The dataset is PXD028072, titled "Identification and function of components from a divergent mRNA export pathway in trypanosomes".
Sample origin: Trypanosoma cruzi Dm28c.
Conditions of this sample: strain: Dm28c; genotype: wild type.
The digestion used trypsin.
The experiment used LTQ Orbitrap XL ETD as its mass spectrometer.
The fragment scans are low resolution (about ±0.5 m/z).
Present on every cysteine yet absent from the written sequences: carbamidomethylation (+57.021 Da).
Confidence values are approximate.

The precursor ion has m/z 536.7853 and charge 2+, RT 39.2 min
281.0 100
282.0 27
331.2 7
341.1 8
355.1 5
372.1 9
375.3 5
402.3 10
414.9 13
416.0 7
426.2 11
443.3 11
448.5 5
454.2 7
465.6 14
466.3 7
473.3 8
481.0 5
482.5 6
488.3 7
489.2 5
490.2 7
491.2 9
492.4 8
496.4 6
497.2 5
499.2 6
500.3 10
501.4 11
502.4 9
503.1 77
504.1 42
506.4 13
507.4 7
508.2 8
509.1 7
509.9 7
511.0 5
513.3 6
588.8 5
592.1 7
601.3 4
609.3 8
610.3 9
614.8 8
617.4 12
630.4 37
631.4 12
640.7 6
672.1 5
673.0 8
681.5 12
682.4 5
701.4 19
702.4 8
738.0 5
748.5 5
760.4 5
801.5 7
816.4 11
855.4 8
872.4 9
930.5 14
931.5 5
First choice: AANDAVEAALK [confident, 99%]
PTMs: none
Molecular formula: C45H77N13O17
Calculated mass: 1071.5560 Da
Share of listed intensity explained: 23%
Bond coverage: 7 of 10
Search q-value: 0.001
Protein: DUF4139 domain-containing protein (TCDM_01508, V5DQS5)
Protein's organism: Trypanosoma cruzi
Fragment ions:
y3 +ALK: 331.2
y4 +A: 402.3
y6 +VE: 630.4
y7 +A: 701.4
y8 +D: 816.4
y9 +N: 930.5
y10²⁺ +A: 501.4
b4: 372.1
b5 +A: 443.3
y5-H2O: 513.3
b4-NH3: 355.1
b5-NH3: 426.2
y6 M+1: 631.4
y7 M+1: 702.4
y9 M+1: 931.5